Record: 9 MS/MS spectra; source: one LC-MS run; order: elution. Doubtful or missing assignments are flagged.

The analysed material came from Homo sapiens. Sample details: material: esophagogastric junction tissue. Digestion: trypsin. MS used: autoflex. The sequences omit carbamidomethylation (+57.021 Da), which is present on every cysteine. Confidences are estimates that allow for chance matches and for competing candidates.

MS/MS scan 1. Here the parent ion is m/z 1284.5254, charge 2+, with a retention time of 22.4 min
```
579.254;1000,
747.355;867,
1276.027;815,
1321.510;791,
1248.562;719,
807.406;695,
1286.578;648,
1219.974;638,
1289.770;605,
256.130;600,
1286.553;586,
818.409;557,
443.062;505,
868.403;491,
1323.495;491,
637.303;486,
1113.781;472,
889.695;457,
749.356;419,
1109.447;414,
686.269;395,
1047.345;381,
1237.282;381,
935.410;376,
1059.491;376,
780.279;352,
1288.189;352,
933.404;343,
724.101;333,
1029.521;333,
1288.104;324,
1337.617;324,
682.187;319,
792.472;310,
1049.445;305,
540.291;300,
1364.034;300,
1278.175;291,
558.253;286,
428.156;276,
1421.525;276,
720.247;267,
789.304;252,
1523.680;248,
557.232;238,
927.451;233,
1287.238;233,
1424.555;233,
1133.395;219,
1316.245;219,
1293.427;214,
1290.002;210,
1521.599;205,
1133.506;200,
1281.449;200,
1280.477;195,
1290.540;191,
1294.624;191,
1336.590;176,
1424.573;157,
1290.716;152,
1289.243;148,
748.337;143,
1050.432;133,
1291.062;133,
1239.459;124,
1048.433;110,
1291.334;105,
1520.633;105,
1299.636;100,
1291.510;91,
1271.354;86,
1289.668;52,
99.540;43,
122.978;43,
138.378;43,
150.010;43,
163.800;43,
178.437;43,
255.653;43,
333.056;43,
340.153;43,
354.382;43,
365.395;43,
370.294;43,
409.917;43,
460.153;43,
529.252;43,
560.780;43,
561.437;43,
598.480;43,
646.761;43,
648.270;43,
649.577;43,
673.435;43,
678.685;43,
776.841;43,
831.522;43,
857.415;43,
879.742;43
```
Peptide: unknown
Measured neutral mass: 2567.036 Da

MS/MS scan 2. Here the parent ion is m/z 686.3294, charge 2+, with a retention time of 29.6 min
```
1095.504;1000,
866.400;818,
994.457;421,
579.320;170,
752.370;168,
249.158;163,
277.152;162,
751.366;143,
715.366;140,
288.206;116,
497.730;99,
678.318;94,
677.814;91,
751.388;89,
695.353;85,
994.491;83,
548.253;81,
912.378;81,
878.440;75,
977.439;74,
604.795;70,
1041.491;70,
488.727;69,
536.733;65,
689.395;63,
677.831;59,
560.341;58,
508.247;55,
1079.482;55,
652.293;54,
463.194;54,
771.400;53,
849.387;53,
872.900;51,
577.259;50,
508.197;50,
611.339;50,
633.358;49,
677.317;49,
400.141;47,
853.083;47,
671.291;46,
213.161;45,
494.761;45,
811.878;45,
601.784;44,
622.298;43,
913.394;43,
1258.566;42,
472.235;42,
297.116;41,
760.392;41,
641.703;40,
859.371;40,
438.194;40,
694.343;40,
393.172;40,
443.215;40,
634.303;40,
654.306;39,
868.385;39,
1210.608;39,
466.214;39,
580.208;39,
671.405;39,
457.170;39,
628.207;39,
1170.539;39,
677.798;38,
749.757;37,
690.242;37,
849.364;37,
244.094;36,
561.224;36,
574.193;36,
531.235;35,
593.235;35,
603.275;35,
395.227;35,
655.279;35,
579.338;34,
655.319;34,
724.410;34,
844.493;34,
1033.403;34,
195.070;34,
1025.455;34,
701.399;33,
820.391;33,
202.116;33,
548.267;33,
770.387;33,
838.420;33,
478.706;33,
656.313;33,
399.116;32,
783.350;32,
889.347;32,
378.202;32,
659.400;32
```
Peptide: YITQN(deam)GDYQLR
Reliability: 0.99
Lower-ranked matches: none
Mass error: -1.7 ppm
Protein match: AP-1 complex subunit mu-1 (AP1M1, Q9BXS5)
Measured neutral mass: 1370.644 Da
Annotation:
1095.504	y9
866.400	y7
994.457	y8
579.320	y4
249.158	a2
277.152	b2
751.366	y6
288.206	y2
497.730	y8^2+
678.318	b6
677.814	prec-NH3^2+
548.253	y9^2+
977.439	y8-NH3
604.795	y10^2+
488.727	y8-H2O^2+
677.317	prec-H2O^2+
694.343	y5
849.364	y7-NH3
603.275	b5-H2O
378.202	b3

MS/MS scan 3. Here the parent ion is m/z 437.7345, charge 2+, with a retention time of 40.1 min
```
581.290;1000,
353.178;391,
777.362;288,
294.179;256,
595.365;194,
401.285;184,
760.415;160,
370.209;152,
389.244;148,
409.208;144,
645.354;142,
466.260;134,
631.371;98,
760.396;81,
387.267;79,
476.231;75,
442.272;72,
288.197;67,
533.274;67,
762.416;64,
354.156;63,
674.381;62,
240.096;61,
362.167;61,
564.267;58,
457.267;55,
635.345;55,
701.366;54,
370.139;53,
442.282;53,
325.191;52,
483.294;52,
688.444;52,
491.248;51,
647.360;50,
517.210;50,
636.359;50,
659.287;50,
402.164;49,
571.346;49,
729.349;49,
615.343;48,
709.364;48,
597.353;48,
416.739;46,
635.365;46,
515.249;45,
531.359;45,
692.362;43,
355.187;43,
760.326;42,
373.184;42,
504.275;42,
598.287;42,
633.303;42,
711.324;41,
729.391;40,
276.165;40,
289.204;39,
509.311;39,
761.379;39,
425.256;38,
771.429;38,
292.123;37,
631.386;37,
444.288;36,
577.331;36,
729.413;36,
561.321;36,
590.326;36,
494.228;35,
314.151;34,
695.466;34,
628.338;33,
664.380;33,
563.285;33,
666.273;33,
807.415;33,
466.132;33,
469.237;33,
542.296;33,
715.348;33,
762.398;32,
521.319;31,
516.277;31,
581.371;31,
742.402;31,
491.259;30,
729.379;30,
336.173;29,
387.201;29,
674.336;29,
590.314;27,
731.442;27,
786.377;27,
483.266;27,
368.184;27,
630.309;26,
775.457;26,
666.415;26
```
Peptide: QE(-h2o)LIDFK
Reliability: 0.35
Lower-ranked matches: QE(-h2o)LLDFK (prob. 0.15); QELID(-h2o)FK (prob. 0.15); anything else (prob. 0.35)
Measured neutral mass: 873.454 Da
Annotation under the best match:
581.290	b5
353.178	b3
294.179	y2
409.208	y3
466.260	b4
240.096	b2
564.267	b5-NH3
325.191	a3
635.365	y5
504.275	y4-H2O
711.324	b6-NH3
563.285	b5-H2O
729.379	y6-NH3

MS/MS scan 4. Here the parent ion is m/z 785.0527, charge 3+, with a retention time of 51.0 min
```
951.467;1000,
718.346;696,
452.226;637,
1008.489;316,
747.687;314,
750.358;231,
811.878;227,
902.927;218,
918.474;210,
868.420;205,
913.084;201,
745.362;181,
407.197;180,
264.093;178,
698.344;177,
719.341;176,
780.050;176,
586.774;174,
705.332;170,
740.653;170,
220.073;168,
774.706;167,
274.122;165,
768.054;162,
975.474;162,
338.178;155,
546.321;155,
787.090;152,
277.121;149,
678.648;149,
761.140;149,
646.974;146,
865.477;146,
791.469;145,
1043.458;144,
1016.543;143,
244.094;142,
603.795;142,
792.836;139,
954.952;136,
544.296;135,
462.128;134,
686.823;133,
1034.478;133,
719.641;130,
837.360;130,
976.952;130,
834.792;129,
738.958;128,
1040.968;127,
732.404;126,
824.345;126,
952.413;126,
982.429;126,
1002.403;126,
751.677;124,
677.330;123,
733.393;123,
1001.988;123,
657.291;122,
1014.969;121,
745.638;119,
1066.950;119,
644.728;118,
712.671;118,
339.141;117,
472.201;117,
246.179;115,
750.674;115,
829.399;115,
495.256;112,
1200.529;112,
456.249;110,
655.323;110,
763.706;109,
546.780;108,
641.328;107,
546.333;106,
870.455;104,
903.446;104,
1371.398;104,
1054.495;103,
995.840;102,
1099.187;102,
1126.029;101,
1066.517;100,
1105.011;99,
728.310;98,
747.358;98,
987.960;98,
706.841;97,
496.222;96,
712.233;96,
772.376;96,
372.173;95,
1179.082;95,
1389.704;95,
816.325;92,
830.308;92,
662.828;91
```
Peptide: LSHNPAGTSVQNMFHWTQAVK
Reliability: 0.99
Lower-ranked matches: none
Mass error: -3.0 ppm
Protein match: Gastric triacylglycerol lipase (LIPF, P07098)
Measured neutral mass: 2352.136 Da
Annotation:
951.467	y17^2+
718.346	y19^3+
452.226	b4
1008.489	y18^2+
902.927	y16^2+
338.178	b3
546.321	y5
1016.543	y8
603.795	b12^2+
954.952	b17^2+
686.823	y11-NH3^2+
732.404	y6
677.330	b7
339.141	SHN internal
246.179	y2
546.780	b11^2+
1054.495	b19^2+
747.358	y20^3+

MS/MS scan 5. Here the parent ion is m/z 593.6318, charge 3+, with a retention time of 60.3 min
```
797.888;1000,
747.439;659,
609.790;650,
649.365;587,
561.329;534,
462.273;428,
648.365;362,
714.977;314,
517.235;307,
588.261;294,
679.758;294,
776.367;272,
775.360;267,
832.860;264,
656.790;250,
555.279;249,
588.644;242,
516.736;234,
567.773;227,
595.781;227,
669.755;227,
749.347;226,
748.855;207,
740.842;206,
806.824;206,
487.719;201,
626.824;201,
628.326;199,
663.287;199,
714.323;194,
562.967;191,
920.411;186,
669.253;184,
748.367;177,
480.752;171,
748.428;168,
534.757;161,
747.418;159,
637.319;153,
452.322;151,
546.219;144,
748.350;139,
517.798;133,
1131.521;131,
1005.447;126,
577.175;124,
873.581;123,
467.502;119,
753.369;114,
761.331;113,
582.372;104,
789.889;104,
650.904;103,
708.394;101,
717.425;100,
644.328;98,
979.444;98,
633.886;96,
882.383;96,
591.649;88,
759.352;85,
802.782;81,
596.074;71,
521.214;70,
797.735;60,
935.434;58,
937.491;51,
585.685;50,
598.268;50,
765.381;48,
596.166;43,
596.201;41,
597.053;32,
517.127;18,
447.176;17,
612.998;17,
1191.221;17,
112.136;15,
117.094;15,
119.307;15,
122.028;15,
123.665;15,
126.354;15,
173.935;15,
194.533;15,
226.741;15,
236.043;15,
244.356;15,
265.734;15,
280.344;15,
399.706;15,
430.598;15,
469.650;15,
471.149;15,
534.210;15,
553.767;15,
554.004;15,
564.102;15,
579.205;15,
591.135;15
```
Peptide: AIVAIENPADVSVISSR, carrying a calcium ion in place of two protons (+37.947 Da) at an undetermined site
Reliability: 0.35
Lower-ranked matches: anything else (prob. 0.65)
Measured neutral mass: 1777.874 Da
Annotation:
797.888	y15^2+
747.439	y7
561.329	y5
462.273	y4
648.365	y6
748.855	y14^2+ isotope
534.757	y10^2+
748.350	y14^2+
1131.521	b11
882.383	y8-H2O

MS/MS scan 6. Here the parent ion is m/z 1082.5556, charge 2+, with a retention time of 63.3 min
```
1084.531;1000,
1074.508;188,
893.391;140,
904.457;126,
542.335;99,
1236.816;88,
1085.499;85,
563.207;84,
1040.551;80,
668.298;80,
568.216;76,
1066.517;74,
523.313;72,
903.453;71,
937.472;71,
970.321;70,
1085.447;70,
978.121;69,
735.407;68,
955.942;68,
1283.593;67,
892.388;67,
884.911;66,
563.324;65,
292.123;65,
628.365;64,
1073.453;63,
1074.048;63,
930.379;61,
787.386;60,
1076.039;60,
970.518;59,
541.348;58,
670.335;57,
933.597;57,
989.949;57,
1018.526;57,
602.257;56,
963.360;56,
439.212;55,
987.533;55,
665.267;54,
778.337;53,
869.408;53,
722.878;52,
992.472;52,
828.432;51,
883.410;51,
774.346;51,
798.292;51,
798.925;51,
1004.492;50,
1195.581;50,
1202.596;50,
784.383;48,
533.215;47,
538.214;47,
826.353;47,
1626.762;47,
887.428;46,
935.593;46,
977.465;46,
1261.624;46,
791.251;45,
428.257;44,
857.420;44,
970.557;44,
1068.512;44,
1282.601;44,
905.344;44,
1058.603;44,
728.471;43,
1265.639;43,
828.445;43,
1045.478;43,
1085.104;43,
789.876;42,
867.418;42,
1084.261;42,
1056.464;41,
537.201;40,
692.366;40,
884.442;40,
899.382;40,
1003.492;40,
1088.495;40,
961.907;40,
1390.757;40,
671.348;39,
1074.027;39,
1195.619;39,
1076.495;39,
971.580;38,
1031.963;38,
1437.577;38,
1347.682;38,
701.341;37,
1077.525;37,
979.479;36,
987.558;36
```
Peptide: GVISAISEAAAQYNPEPPPPR
Reliability: 0.50
Lower-ranked matches: anything else (prob. 0.50)
Measured neutral mass: 2163.097 Da
Annotation:
904.457	y17^2+
1066.517	y9
523.313	b6-H2O
903.453	y8
563.324	y5
628.365	b7
1074.048	prec-NH3^2+
970.518	b11
1004.492	y19^2+
1261.624	b13
428.257	b5
1265.639	y11
828.445	b9
692.366	y6

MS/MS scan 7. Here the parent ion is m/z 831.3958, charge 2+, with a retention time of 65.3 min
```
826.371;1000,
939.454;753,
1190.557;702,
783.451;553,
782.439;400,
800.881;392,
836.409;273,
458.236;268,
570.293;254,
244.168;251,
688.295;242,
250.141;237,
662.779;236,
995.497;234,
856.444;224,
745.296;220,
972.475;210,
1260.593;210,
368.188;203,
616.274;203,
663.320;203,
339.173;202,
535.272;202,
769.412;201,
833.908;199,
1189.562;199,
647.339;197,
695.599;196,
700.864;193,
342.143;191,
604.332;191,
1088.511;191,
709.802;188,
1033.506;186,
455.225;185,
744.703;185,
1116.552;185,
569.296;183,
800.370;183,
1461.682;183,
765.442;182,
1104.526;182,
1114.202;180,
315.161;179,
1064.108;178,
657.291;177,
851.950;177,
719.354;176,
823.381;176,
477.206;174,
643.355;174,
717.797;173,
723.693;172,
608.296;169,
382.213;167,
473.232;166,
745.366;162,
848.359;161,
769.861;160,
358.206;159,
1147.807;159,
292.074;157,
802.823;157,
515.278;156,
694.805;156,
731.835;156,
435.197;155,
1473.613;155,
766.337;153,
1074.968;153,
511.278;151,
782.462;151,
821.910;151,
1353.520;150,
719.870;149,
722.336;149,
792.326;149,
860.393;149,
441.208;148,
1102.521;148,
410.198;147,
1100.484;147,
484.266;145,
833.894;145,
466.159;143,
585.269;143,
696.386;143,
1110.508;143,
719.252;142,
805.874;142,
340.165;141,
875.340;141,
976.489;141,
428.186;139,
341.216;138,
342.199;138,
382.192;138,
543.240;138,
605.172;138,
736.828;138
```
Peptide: SLNSASYLYEVMER
Reliability: 0.99
Lower-ranked matches: none
Mass error: +0.2 ppm
Protein match: Chondroitin sulfate proteoglycan 4 (CSPG4, Q6UVK1)
Measured neutral mass: 1660.777 Da
Annotation:
826.371	y6
939.454	y7
836.409	b8
1260.593	y10
663.320	y5
1189.562	y9
455.225	b5-H2O
1461.682	y12
315.161	b3
473.232	b5
435.197	y3
722.336	y12-H2O^2+
1102.521	y8
1110.508	b10-H2O
543.240	b6-NH3

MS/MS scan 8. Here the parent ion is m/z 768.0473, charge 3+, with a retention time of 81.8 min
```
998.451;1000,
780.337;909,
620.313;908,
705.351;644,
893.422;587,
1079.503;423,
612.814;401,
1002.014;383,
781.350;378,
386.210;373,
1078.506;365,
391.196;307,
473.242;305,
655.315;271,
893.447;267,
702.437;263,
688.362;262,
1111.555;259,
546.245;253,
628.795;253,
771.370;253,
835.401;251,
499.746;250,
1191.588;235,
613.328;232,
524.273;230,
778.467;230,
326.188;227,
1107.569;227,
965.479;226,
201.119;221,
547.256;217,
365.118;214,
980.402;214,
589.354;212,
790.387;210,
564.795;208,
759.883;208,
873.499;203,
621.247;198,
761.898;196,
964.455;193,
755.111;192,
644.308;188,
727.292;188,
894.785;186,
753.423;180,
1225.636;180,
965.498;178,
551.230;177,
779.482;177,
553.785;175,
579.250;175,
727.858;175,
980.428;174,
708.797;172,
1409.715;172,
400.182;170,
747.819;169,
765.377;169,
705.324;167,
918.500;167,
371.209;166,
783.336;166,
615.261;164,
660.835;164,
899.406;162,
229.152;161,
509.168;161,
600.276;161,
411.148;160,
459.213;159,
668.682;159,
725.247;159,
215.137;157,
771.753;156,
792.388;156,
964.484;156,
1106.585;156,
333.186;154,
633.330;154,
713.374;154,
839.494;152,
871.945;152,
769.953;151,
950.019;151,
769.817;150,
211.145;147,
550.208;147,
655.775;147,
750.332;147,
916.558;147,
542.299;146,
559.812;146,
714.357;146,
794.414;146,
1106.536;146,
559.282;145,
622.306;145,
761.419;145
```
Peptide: no peptide assigned
Measured neutral mass: 2301.120 Da

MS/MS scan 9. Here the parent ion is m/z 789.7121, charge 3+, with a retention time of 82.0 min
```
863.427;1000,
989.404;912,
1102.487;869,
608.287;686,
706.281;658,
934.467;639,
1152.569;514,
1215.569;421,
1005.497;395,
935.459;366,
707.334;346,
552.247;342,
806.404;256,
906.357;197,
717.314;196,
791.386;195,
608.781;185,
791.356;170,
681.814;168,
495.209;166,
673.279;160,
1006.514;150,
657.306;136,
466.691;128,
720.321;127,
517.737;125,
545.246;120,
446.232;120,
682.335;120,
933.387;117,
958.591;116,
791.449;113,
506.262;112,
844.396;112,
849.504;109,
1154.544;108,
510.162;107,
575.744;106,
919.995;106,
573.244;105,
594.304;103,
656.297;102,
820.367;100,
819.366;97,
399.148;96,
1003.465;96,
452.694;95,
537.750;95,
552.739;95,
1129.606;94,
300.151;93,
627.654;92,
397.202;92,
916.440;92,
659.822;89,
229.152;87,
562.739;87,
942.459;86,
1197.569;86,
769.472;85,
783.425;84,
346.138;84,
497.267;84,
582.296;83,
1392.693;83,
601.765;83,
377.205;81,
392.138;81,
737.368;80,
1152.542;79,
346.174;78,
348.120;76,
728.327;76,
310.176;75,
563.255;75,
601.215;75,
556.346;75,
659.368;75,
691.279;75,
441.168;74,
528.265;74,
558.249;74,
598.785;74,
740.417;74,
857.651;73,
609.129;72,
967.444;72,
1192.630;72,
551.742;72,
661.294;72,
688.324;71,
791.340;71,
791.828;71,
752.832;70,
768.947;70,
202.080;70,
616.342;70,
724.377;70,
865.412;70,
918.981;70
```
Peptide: PVCSFDPEGLIFAAGVNSEMVK
Reliability: 0.90
Lower-ranked matches: none
Mass error: -6.0 ppm
Protein match: WD repeat-containing protein 82 (WDR82, Q6UXN9)
Measured neutral mass: 2366.114 Da
Annotation:
863.427	y8
989.404	b9
1102.487	b10
706.281	b6
934.467	y9
1152.569	y11
1215.569	b11
1005.497	y10
707.334	y6
806.404	y7
506.262	y4
510.162	CSFD internal
573.244	b5-H2O
399.148	DPEG internal
916.440	y9-H2O
229.152	y2-NH3
1197.569	b11-H2O
348.120	SEM internal
202.080	NS internal